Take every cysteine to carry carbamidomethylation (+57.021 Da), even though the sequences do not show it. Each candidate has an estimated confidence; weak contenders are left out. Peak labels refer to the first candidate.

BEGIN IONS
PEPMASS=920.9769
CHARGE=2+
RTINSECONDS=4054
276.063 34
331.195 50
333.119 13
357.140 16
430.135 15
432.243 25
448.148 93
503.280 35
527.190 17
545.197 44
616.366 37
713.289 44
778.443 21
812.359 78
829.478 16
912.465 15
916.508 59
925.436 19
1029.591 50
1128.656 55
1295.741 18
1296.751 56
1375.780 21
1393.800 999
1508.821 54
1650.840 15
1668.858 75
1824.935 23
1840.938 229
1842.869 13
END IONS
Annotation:
internal CD: 276.063
y3: 331.195
b3: 333.119
b4-18: 430.135
y4: 432.243
b4: 448.148
y5: 503.280
b5-18: 527.190
b5: 545.197
y6: 616.366
b7: 713.289
b8: 812.359
y8: 829.478
prec-17^2+: 912.465
y9: 916.508
b9: 925.436
y10: 1029.591
y11: 1128.656
y13: 1296.751
y14-18: 1375.780
y14: 1393.800
y15: 1508.821
y16-18: 1650.840
y16: 1668.858
prec: 1840.938
Possible sequences:
- TACDPPAVLSNVIATPSK - 99%
Modifications: only the fixed ones
Elemental formula: C79H133N21O27S
Monoisotopic mass: 1839.9400 Da
Precursor mass error: -0.4 ppm
Bond coverage: 12 of 17
Neutral mass: 1839.939 Da
Stretches of unproven order: T1-A2, P6-A7, N11-V12, P16-K18

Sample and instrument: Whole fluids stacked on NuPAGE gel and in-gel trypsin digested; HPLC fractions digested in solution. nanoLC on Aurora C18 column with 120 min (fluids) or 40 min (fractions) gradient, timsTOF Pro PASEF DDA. The proteins were cleaved with trypsin. Mass spectrometer: timsTOF Pro.